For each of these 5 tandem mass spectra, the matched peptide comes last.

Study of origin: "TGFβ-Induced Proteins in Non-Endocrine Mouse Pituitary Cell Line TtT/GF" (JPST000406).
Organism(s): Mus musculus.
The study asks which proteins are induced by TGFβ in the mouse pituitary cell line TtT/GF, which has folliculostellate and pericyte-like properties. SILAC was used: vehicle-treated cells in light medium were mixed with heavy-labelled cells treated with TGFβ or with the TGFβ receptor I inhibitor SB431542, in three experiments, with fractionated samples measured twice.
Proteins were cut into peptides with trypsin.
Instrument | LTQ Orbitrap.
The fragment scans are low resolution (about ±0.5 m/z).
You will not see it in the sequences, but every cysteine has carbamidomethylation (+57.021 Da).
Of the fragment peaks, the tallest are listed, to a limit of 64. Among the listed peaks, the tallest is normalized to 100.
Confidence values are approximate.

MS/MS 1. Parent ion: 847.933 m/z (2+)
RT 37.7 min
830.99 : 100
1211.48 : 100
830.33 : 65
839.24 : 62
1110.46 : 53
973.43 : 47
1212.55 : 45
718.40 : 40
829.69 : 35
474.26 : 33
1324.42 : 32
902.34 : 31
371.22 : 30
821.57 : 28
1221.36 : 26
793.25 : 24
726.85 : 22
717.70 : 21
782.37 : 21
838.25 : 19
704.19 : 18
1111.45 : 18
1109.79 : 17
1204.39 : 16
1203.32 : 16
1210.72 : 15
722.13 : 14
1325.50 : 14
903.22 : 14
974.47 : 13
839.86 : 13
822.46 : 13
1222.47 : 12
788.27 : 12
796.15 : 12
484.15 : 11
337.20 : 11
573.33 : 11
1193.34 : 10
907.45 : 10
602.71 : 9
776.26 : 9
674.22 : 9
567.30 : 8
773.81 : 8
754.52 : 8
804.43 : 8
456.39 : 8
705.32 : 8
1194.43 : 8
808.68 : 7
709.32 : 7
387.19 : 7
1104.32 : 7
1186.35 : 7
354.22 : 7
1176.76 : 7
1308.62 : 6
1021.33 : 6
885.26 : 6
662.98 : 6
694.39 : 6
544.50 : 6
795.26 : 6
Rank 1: NQQITHANNTVSSFK[Label:13C(6)]
Certainty: 0.99
Not ruled out: none found
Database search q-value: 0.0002
Fragment annotation: b3-NH3 = 354.22, y3 = 387.19, y4 = 474.26, b4 = 484.15, b5-H2O = 567.30, y5 = 573.33, y12^2 = 662.98, y6 = 674.22, a6 = 694.39, b6-H2O = 704.19, b6 = 722.13, y13^2 = 726.85, b7-NH3 = 776.26, y7 = 788.27, b7 = 793.25, parent-H2O^2 = 839.24, y8-NH3 = 885.26, y8 = 902.34, y8 isotope = 903.22, b8 = 907.45, y9 = 973.43, y9 isotope = 974.47, b9 = 1021.33, b10-H2O = 1104.32, y10 = 1110.46, y10 isotope = 1111.45, b11-NH3 = 1204.39, y11 = 1211.48, y11 isotope = 1212.55, b11 = 1221.36, b11 isotope = 1222.47, b12 = 1308.62, y12 = 1324.42, y12 isotope = 1325.50

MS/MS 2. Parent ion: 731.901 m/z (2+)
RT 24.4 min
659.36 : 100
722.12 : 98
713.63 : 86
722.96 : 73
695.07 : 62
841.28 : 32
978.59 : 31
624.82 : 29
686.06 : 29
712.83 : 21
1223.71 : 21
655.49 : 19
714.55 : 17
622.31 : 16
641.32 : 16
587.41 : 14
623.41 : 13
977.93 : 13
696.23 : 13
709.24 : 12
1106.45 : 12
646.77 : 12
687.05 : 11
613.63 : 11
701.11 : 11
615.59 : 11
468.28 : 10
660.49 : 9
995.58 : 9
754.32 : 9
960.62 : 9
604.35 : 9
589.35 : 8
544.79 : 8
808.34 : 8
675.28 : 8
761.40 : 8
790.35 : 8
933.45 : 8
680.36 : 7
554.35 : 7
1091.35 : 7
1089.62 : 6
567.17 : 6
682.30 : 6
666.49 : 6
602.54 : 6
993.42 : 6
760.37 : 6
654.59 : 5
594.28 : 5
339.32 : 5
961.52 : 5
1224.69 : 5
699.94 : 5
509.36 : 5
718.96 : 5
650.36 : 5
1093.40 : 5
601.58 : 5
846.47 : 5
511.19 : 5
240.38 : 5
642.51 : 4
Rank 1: ITAAQHSVTGSAVSK[Label:13C(6)]
Certainty: 0.99
Not ruled out: none found
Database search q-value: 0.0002
Fragment annotation: y2 = 240.38, b5-NH3 = 468.28, y11-H2O^2 = 544.79, y6 = 554.35, y12^2 = 589.35, a6 = 594.28, b6-H2O = 604.35, b6 = 622.31, y13^2 = 624.82, y7 = 655.49, y14^2 = 675.28, b7 = 709.24, y8 = 754.32, b8-H2O = 790.35, b8 = 808.34, y9 = 841.28, y10 = 978.59, y11-NH3 = 1089.62, y11 or b12-H2O = 1106.45, b13 = 1223.71, b13 isotope = 1224.69

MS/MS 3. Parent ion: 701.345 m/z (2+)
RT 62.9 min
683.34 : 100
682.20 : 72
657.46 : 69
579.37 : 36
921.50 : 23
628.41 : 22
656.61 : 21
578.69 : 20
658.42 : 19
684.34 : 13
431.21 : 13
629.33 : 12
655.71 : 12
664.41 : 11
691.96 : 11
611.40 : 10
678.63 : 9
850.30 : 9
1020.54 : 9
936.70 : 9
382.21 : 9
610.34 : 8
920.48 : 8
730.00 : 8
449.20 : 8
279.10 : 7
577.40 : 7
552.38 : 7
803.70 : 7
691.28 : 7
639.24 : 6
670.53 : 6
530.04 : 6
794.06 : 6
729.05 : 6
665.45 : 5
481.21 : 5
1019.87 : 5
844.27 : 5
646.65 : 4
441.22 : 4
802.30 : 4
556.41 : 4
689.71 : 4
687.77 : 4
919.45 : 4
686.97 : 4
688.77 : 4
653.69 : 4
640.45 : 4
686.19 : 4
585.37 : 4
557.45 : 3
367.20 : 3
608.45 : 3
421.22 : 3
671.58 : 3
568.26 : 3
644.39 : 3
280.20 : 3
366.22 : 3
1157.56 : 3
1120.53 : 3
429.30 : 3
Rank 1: LMHVAYEEFEK[Label:13C(6)]
Certainty: 0.90
Not ruled out: none found
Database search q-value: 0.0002
Fragment annotation: b3 = 382.21, y3 = 429.30, b4 = 481.21, b5 = 552.38, y9^2 = 579.37, y6 = 850.30, y7 = 921.50, y8 = 1020.54, b9 = 1120.53, y9 = 1157.56

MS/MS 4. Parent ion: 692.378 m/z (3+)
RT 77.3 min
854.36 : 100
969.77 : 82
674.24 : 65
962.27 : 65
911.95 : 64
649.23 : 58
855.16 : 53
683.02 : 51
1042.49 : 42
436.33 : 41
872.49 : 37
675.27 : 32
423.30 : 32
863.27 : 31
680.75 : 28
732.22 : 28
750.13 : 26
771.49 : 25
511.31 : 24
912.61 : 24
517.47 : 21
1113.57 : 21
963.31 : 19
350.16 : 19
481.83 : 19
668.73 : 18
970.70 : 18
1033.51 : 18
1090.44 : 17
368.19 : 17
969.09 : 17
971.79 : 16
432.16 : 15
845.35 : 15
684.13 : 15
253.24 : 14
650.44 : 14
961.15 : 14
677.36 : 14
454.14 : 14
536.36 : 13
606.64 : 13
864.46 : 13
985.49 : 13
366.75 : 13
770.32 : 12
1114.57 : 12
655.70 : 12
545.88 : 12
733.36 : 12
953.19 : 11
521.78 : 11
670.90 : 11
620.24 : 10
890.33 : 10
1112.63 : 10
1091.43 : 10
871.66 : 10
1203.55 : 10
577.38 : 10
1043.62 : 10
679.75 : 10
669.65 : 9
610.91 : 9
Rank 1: HDDPALTLVAGLTSNK[Label:13C(6)]PADK[Label:13C(6)]
Certainty: 0.99
Not ruled out: none found
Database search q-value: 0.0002
Fragment annotation: b2 = 253.24, b3 = 368.19, b8^2 = 432.16, y4 = 436.33, b9^2 = 481.83, b10^2 = 517.47, y10^2 = 521.78, b11^2 = 545.88, b6 = 649.23, b7-H2O = 732.22, b7-H2O isotope = 733.36, b7 = 750.13, y15^2 = 770.32, y7 = 771.49, b8-H2O or y17-H2O^2 = 845.35, y17^2 = 854.36, b8 = 863.27, b8 isotope = 864.46, y8 = 872.49, y18^2 = 911.95, b19^2 or b9 = 962.27, y19^2 = 969.77, y9 = 985.49, b10 = 1033.51, y10 = 1042.49, y10 isotope = 1043.62, b11 = 1090.44, b11 isotope = 1091.43, y11 = 1113.57, y11 isotope = 1114.57, b12 = 1203.55

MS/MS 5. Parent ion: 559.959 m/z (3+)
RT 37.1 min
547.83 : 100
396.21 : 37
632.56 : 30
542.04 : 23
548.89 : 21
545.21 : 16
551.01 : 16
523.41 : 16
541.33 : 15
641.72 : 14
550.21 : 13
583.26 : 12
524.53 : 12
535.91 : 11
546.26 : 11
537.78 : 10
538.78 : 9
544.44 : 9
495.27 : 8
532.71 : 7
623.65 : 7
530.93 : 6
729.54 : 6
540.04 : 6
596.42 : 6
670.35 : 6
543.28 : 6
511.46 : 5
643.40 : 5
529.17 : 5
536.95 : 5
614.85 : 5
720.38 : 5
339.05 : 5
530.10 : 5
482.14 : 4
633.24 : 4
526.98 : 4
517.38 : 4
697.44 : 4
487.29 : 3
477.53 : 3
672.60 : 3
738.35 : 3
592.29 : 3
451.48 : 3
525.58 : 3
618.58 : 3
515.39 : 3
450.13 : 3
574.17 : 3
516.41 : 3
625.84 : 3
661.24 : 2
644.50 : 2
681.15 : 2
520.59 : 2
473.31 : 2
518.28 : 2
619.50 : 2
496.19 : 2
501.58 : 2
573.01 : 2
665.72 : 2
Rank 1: TTITTTTSSSTTVGSAR[Label:13C(6)]
Certainty: 0.90
Not ruled out: none found
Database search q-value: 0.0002
Fragment annotation: y4 = 396.21, y5 = 495.27, y5 isotope = 496.19, b11^2 = 542.04, b12-H2O^2 = 583.26, y6 = 596.42, b13^2 = 641.72, y7 = 697.44, b7 = 720.38